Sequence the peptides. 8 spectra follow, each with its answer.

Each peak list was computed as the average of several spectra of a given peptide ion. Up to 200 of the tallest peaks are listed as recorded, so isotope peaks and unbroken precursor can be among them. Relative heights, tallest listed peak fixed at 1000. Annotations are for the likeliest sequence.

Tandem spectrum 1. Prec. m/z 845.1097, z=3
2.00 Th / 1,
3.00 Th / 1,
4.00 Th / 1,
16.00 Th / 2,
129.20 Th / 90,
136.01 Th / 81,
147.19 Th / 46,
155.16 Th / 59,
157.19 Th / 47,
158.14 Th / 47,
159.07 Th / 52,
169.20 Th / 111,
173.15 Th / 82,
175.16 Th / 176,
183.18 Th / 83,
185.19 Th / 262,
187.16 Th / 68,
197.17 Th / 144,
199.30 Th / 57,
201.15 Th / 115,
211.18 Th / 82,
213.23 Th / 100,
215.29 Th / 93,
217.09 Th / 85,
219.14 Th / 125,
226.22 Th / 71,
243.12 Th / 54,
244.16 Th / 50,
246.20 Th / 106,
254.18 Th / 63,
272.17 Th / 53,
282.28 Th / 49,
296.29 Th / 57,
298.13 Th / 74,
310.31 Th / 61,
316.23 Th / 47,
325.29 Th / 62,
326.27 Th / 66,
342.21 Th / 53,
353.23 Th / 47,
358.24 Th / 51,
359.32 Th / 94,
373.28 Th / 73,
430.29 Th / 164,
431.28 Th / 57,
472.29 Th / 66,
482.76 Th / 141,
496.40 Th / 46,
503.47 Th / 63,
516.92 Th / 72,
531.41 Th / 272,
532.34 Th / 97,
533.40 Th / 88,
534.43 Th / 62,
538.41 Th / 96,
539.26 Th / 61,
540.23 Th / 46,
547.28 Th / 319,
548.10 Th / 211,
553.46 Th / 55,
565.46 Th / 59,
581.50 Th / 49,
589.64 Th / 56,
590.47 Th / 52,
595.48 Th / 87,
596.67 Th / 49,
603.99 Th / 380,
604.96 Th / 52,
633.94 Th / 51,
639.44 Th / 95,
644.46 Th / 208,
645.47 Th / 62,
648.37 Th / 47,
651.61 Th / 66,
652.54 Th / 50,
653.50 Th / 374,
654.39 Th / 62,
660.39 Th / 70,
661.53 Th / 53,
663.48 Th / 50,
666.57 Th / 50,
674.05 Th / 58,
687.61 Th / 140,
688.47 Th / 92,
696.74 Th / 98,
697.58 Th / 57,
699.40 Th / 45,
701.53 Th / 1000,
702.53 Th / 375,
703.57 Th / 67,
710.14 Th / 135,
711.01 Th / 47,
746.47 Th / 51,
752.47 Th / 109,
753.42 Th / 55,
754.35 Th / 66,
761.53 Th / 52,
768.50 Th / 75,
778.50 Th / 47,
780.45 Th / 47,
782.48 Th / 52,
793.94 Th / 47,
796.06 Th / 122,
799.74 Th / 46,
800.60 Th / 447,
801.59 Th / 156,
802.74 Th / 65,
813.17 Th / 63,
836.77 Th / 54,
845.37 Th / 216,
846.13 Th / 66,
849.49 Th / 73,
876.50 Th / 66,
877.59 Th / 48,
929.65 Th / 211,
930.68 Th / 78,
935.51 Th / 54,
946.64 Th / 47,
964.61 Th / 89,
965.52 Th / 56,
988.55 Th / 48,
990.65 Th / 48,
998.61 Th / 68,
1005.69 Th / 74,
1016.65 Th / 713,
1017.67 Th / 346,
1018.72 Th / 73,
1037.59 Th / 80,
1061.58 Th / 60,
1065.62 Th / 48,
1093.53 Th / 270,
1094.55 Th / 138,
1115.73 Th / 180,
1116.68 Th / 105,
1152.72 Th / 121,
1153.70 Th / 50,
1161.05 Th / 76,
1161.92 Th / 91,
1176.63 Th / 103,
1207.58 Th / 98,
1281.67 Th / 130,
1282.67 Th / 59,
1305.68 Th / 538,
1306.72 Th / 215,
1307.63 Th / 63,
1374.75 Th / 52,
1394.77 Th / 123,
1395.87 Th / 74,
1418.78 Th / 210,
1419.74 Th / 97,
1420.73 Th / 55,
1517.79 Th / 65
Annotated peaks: 701.53 y7; 1016.65 y10; 1305.68 b12; 800.60 y8; 702.53 y7 isotope; 653.50 b12^2; 1017.67 y10 isotope; 531.41 y5; 185.19 a2; 1306.72 b12 isotope; 929.65 y9; 1418.78 b13; 644.46 y6; 1115.73 y11; 175.16 y1; 430.29 y4; 801.59 y8 isotope; 710.14 b13^2; 246.20 y2; 1116.68 y11 isotope; 1176.63 b11; 213.23 b2; 532.34 y5 isotope; 1419.74 b13 isotope; 538.41 b5; 359.32 y3; 930.68 y9 isotope; 1517.79 b14; 645.47 y6 isotope; 310.31 b3; 1061.58 b10; 431.28 y4 isotope; 746.47 b7; 282.28 a3; 990.65 b9; 158.14 y1-NH3; 157.19 y1-H2O
Call: VLPLDAHEDADELVSEVGLTAIAR, secure, 99%

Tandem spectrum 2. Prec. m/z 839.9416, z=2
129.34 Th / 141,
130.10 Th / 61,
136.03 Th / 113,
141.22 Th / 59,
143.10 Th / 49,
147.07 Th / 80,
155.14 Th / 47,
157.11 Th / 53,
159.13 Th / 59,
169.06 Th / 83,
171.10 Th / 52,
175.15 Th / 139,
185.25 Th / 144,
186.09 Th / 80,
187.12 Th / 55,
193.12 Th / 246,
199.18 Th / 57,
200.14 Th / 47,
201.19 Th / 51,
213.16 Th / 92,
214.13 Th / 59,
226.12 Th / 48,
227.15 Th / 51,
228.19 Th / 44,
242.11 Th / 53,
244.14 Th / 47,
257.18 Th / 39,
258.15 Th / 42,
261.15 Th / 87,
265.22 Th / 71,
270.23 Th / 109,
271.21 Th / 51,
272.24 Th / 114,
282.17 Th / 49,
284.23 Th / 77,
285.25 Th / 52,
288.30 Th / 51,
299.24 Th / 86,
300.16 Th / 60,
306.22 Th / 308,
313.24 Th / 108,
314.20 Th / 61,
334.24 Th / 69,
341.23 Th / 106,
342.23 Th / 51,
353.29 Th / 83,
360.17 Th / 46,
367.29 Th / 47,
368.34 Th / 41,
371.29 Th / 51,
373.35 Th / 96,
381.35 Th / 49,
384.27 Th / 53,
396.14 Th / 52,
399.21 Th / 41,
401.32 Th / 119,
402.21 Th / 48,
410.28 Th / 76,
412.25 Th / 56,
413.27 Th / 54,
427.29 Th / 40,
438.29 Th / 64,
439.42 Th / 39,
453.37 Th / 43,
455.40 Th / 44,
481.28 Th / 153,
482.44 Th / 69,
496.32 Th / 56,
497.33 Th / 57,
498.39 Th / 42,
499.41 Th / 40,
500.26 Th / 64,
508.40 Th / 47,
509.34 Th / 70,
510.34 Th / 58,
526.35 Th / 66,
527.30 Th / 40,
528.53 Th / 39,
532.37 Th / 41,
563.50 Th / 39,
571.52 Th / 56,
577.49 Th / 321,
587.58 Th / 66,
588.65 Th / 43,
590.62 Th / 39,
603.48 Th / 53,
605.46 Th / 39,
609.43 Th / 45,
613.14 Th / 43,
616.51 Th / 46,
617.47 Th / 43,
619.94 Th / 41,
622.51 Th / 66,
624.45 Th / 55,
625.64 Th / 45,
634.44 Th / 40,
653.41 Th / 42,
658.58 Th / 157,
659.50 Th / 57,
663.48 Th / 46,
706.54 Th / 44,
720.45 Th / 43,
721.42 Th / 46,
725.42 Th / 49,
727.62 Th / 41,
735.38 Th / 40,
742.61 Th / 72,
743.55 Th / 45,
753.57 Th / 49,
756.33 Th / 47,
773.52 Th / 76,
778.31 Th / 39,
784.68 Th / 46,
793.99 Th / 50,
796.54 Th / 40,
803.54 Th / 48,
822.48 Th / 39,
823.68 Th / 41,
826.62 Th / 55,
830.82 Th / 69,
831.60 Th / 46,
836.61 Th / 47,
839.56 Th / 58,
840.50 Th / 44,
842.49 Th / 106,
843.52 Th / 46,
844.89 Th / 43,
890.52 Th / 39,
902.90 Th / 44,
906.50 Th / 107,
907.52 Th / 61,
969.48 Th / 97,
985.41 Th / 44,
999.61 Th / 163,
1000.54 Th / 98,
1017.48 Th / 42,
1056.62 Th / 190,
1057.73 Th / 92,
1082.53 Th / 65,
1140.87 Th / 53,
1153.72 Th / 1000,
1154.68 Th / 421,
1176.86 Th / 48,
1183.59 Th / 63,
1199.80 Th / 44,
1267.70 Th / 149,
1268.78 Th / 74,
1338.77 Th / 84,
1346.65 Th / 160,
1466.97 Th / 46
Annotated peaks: 1153.72 y11; 1154.68 y11 isotope; 577.49 y11^2; 1056.62 y10; 999.61 y9; 658.58 y6; 1267.70 y12; 185.25 a2; 175.15 y1; 401.32 y3; 270.23 b3; 313.24 a4; 906.50 b10; 341.23 b4; 1000.54 y9 isotope; 213.16 b2; 1057.73 y10 isotope; 1338.77 y13; 773.52 y7; 1268.78 y12 isotope; 509.34 b6-NH3; 526.35 b6; 907.52 b10 isotope; 659.50 y6 isotope; 412.25 b5; 288.30 y2; 508.40 b6-H2O; 663.48 b8-NH3; 605.46 b7-H2O
Call: VIGAANPGPEDAADLLR, secure, 99%

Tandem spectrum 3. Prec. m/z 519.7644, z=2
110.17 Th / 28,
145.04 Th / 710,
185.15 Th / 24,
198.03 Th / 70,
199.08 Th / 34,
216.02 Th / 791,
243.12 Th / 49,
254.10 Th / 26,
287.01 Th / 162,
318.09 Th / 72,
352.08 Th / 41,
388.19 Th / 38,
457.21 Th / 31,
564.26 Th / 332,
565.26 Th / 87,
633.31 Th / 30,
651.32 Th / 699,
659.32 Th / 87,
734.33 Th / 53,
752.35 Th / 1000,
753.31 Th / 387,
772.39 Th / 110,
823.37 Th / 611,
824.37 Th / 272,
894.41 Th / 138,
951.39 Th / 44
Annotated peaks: 752.35 y6; 216.02 b3; 145.04 b2; 651.32 y5; 823.37 y7; 753.31 y6 isotope; 564.26 y4; 824.37 y7 isotope; 287.01 b4; 894.41 y8; 565.26 y4 isotope; 198.03 b3-H2O; 734.33 y6-H2O; 951.39 y9; 388.19 b5; 457.21 b6-H2O; 633.31 y5-H2O
Call: SGAATSFLER, secure, 99%

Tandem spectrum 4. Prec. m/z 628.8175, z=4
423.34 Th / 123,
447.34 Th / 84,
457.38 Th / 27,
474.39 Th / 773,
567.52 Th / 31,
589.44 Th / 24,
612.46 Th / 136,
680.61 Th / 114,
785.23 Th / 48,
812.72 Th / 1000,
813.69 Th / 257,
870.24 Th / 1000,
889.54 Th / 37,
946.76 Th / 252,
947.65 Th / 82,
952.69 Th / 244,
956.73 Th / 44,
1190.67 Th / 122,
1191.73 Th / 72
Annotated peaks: 812.72 y15^2; 870.24 y16^2; 474.39 b4; 946.76 b17^2; 423.34 y3; 1190.67 y11; 680.61 y18^3; 1191.73 y11 isotope; 889.54 b7; 457.38 b4-NH3
Call: RFAVHYDGYGRPNGTAEVVFTR, probable, 90%

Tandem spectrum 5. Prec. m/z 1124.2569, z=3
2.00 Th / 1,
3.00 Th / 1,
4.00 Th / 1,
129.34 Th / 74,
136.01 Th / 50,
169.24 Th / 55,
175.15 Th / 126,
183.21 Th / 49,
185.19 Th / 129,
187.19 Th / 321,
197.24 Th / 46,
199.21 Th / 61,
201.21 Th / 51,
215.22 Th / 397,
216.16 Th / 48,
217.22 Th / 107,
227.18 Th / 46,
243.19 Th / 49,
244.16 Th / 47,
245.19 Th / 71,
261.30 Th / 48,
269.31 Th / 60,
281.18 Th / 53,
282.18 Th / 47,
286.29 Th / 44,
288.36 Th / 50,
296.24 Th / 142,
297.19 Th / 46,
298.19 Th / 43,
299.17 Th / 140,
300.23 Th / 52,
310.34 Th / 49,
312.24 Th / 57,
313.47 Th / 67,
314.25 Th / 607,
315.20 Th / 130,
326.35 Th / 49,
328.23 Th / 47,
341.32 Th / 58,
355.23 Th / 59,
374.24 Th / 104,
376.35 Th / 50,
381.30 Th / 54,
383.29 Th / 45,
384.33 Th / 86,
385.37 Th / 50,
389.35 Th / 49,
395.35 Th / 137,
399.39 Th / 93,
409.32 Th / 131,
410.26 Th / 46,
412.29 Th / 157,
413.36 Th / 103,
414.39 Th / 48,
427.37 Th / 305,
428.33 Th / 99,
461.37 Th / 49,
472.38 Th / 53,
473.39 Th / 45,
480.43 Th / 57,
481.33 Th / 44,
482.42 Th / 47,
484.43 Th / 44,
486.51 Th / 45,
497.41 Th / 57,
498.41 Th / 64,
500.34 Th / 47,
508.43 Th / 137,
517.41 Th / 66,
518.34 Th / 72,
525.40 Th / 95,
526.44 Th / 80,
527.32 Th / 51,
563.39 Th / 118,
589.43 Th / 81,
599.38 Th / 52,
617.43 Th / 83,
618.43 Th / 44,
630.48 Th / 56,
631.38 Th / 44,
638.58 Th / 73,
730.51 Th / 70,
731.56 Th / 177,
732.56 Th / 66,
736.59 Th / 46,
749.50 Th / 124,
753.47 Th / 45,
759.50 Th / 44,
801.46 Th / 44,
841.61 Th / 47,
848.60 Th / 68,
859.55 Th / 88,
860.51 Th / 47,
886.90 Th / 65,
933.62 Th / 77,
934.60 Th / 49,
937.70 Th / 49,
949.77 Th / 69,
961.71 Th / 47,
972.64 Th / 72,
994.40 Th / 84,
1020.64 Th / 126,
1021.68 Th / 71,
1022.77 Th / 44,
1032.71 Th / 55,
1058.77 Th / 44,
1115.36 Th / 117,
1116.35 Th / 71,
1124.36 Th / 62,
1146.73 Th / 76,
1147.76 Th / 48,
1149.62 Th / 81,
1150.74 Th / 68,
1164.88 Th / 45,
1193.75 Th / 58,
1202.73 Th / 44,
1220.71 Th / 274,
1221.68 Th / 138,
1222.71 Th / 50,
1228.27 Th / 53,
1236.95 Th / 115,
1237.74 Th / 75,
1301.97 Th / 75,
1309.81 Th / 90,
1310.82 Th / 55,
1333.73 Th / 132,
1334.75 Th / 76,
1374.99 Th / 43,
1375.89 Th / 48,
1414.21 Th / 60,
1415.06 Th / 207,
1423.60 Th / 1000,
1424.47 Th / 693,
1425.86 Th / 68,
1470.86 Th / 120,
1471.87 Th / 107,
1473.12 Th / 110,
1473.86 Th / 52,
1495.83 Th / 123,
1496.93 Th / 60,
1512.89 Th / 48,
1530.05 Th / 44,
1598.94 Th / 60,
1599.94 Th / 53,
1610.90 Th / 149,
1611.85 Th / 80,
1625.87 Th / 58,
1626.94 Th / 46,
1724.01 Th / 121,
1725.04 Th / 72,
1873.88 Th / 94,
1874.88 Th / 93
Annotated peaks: 1423.60 y26^2; 314.25 b3; 215.22 b2; 187.19 a2; 427.37 b4; 1220.71 y11; 731.56 y6; 296.24 b3-H2O; 1221.68 y11 isotope; 508.43 b5-H2O; 1333.73 y12; 409.32 b4-H2O; 175.15 y1; 1020.64 y9; 749.50 b14^2; 1470.86 y13; 1115.36 y20^2; 1236.95 y23^2; 1473.12 y27^2; 1471.87 y13 isotope; 428.33 b4 isotope; 1873.88 y17; 1874.88 y17 isotope; 399.39 a4; 994.40 y18^2; 1149.62 y10; 933.62 y8; 1334.75 y12 isotope; 1021.68 y9 isotope; 1150.74 y10 isotope; 732.56 y6 isotope; 517.41 y4; 630.48 y5; 288.36 y2; 389.35 y3; 934.60 y8 isotope; 937.70 y17^2; 500.34 y4-NH3; 197.24 b2-H2O; 410.26 b4-H2O isotope; 1202.73 y11-H2O; 286.29 a3; 1058.77 y19^2
Call: TIVLVPFESGVLELGSMQHIAESSDTIQTIR, secure, 99%

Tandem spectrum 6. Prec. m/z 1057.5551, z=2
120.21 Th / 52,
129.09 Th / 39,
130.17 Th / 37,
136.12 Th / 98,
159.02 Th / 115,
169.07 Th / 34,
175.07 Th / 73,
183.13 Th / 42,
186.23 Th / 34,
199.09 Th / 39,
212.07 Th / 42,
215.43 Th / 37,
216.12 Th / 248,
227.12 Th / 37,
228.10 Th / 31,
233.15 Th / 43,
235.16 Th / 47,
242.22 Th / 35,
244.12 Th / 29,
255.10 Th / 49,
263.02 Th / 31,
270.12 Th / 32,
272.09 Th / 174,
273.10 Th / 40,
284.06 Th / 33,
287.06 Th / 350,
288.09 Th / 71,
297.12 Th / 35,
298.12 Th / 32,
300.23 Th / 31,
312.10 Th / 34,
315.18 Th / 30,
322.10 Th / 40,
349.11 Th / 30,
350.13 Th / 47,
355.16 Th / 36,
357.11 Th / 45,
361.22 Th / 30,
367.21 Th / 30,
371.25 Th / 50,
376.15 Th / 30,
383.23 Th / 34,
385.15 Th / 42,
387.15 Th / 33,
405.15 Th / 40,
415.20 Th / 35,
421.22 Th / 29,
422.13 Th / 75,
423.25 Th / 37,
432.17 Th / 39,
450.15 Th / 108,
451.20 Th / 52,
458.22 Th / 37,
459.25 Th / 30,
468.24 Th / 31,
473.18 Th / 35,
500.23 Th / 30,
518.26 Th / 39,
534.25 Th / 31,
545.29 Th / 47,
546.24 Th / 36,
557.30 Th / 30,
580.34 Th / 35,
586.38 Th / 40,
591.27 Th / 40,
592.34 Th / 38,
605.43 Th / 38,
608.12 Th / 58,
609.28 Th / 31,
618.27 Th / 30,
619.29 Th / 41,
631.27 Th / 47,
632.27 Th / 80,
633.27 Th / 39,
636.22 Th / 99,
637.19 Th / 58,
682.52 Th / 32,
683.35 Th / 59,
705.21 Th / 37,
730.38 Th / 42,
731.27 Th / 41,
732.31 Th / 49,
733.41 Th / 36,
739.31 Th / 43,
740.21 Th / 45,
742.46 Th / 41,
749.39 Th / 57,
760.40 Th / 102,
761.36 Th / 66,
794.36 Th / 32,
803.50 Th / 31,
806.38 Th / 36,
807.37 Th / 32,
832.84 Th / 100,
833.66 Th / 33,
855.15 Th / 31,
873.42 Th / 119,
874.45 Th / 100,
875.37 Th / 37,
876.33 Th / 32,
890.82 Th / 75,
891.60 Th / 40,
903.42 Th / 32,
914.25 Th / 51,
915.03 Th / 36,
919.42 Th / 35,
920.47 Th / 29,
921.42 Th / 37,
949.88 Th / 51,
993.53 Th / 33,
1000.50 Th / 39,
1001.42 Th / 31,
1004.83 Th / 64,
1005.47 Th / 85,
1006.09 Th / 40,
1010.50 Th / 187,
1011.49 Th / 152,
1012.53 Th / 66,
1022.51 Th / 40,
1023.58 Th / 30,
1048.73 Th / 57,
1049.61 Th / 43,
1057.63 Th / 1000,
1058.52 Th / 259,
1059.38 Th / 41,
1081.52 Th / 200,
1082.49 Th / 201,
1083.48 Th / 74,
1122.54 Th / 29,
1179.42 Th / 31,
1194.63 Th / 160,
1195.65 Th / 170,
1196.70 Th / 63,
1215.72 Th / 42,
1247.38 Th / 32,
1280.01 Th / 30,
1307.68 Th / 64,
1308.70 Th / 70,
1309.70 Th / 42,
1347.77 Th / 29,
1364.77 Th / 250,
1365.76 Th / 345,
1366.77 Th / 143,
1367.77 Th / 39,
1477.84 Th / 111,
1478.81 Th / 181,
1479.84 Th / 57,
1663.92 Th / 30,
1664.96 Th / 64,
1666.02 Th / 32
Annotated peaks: 287.06 b3; 1365.76 y13; 216.12 b2; 1082.49 y10; 1478.81 y14; 272.09 y2; 1195.65 y11; 1011.49 y9; 1366.77 y13 isotope; 159.02 imm(W); 450.15 b4; 874.45 y8; 636.22 b5; 136.12 imm(Y); 632.27 y6; 422.13 a4; 1083.48 y10 isotope; 175.07 y1; 1308.70 y12; 761.36 y7; 1012.53 y9 isotope; 1664.96 y15; 1196.70 y11 isotope; 683.35 y13^2; 1479.84 y14 isotope; 1048.73 p-H2O^2; 749.39 b6; 371.25 y3; 732.31 b6-NH3; 255.10 y2-NH3; 545.29 y5; 1309.70 y12 isotope; 619.29 b5-NH3; 199.09 b2-NH3; 633.27 y6 isotope; 432.17 b4-H2O; 875.37 y8 isotope; 458.22 y4; 806.38 b7; 919.42 b8; 993.53 y9-H2O; 1666.02 y15 isotope; 270.12 b3-NH3; 618.27 b5-H2O
Call: TNAYWLGLLAHLQ[+0.9840]SSSVPR, secure, 99%

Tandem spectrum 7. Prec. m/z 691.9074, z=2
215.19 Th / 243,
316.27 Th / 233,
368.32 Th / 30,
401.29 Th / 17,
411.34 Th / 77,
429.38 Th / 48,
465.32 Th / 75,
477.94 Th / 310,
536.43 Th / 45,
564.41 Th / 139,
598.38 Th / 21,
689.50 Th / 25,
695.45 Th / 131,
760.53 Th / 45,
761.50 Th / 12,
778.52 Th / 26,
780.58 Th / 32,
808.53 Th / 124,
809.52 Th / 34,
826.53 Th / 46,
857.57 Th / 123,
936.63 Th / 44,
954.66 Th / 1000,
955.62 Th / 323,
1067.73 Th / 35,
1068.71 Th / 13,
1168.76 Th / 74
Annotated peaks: 954.66 y9; 955.62 y9 isotope; 477.94 y9^2; 215.19 b2; 316.27 b3; 857.57 y8; 411.34 b4-H2O; 1168.76 y11; 429.38 b4; 760.53 y7; 936.63 y9-H2O; 1067.73 y10; 689.50 y6; 401.29 a4; 1068.71 y10 isotope; 761.50 y7 isotope
Call: TITIPPAQAVMLK, secure, 99%

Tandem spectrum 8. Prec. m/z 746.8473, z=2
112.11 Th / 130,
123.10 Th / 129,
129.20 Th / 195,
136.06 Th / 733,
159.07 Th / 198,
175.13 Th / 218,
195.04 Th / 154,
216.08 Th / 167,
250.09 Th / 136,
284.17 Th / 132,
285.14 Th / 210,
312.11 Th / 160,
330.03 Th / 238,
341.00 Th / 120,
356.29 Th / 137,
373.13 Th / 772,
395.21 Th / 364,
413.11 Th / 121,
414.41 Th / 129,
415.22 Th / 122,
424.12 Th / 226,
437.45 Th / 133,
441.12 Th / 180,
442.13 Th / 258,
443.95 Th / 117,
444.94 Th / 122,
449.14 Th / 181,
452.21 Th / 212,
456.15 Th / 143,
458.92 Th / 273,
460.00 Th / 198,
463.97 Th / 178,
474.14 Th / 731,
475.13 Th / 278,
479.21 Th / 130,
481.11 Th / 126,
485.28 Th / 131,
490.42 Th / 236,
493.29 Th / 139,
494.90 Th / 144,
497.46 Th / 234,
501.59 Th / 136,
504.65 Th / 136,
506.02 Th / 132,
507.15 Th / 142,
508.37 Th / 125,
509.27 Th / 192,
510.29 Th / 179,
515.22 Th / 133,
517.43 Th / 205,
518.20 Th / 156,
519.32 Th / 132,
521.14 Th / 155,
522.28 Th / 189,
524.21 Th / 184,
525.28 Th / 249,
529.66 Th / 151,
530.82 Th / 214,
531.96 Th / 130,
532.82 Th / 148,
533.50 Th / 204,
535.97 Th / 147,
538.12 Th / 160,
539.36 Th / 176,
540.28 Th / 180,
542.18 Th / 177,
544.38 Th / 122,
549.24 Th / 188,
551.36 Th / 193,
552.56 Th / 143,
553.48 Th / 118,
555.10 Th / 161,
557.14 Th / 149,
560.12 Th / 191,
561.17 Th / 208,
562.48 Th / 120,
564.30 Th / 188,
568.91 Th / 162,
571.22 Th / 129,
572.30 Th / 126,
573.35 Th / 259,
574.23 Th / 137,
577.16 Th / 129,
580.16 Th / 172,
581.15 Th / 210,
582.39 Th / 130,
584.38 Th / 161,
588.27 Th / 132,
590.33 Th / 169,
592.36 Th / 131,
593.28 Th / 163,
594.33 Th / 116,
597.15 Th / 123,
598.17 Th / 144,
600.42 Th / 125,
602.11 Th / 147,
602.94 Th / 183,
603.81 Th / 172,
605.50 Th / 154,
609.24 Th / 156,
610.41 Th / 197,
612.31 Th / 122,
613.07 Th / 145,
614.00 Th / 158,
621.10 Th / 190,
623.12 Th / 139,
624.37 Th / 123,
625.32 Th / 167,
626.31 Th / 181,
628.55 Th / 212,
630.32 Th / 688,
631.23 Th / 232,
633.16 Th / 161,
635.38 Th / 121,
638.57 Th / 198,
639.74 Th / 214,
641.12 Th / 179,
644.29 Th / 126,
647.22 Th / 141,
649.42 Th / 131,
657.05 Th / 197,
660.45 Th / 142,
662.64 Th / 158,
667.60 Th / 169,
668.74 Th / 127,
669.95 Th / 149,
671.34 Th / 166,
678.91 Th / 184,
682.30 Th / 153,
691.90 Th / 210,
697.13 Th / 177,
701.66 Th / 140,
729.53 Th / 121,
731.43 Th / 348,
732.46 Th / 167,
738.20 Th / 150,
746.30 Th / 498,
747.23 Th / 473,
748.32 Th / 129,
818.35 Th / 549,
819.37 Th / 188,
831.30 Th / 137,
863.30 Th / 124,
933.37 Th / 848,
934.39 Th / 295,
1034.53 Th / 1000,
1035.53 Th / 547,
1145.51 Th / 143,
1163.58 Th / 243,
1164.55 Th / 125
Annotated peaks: 1034.53 y10; 933.37 y9; 373.13 y3; 474.14 y4; 630.32 y6; 818.35 y8; 1035.53 y10 isotope; 731.43 y7; 934.39 y9 isotope; 475.13 y4 isotope; 573.35 y5; 442.13 b5-NH3; 1163.58 y11; 330.03 b4; 631.23 y6 isotope; 175.13 y1; 159.07 b2; 560.12 b6; 819.37 y8 isotope; 441.12 b5-H2O; 542.18 b6-H2O; 216.08 b3; 732.46 y7 isotope; 312.11 b4-H2O; 1164.55 y11 isotope; 863.30 b9
Call: TGGNETDSTGVTPTR, secure, 99%

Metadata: The sample analysed here came from Zea mays. Fragment ions were generated by HCD. Fragment m/z values are accurate only to about 0.5.